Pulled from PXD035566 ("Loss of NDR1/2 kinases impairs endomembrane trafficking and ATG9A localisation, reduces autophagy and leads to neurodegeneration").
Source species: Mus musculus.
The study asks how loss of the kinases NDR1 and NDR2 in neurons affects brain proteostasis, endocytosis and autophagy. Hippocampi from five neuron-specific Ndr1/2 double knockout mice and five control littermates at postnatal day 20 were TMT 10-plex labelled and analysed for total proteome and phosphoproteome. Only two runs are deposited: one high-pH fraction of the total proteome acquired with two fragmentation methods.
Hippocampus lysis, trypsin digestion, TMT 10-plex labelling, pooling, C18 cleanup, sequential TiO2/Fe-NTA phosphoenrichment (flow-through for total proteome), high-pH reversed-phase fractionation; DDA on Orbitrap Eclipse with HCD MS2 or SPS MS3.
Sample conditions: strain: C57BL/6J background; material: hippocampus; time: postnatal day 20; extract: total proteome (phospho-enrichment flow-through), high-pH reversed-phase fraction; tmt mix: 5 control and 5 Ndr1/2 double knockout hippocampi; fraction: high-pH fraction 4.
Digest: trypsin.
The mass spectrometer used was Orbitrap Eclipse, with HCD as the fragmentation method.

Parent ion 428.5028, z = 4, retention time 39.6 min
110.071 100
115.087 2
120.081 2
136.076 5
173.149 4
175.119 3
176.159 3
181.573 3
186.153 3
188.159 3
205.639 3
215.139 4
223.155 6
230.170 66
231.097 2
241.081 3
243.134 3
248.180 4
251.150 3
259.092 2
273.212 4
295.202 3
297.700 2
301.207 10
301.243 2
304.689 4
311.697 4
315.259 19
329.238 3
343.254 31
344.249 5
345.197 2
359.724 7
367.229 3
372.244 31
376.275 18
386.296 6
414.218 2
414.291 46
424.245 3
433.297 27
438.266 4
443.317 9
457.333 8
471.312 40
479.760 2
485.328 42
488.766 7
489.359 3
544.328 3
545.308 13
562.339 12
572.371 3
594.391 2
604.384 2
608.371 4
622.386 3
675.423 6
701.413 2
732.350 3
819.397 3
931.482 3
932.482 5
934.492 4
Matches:
1. (tmt)-LAAHLEEERGK(tmt)	0.99
Molecular formula: C69[13C]8H129N19[15N]2O22
Precursor mass error: -0.5 ppm
Explained intensity: 68%
Bond coverage: 10 of 10
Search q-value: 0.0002
Protein match: Cortactin-binding protein 2 (Cttnbp2, B9EJA2)
Order taken from the database: none
Peak labels: 376.275 (y1); 433.297 (y2); 295.202 (y3^2); 359.724 (y4^2); 424.245 (y5^2); 488.766 (y6^2); 545.308 (y7^2); 343.254 (b1); 414.291 (b2); 485.328 (b3); 622.386 (b4); 311.697 (b4^2); 572.371 (y3-NH3); 701.413 (y4-NH3); 479.760 (y6-H2O^2); 315.259 (a1); 386.296 (a2); 457.333 (a3); 594.391 (a4); 215.139 (internal-LE-CO); 223.155 (internal-HL-CO); 231.097 (internal-EE-CO); 241.081 (internal-EE-H2O); 243.134 (internal-LE); 251.150 (internal-HL); 259.092 (internal-EE); 110.071 (H immonium); 230.170 (intact tag)
Likely co-fragmented peptide: (tmt)-AAVHLEGK(tmt) [z=3] - 372.244 (b2); 471.312 (b3); 562.339 (y3); 608.371 (b4); 675.423 (y4)